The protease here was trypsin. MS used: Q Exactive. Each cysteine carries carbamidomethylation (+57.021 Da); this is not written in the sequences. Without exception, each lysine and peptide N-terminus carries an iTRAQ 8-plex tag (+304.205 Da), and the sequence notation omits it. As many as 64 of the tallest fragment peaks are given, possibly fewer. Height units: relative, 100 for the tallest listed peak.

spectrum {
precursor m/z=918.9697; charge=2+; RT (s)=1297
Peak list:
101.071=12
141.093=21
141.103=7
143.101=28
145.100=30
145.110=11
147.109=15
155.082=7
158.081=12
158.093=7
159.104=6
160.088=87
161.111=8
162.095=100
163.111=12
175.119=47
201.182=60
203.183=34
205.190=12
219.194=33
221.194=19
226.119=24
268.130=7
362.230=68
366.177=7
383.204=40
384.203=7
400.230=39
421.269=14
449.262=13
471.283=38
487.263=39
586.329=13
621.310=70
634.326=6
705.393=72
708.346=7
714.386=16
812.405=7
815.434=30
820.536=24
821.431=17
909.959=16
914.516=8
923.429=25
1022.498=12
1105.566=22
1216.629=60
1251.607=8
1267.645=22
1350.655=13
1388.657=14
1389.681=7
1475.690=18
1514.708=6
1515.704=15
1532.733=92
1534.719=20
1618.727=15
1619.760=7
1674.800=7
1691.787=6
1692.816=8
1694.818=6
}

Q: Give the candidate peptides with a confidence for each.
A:
  GSGDSSQVTQVSPQR, 0.99

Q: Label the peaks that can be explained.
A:
b4 621.310
b1 362.230
y11 1216.629
y1 175.119
y3-17 383.204
y4 487.263
y3 400.230
y7 815.434
b7 923.429
y14 1475.690
parent-18^2 909.959
y6 714.386
y13 1388.657
a2 421.269
b2 449.262
y5 586.329
b11 1350.655
b8 1022.498
imm Q 101.071
y8 914.516
b10 1251.607
b5 708.346
y1-17 158.093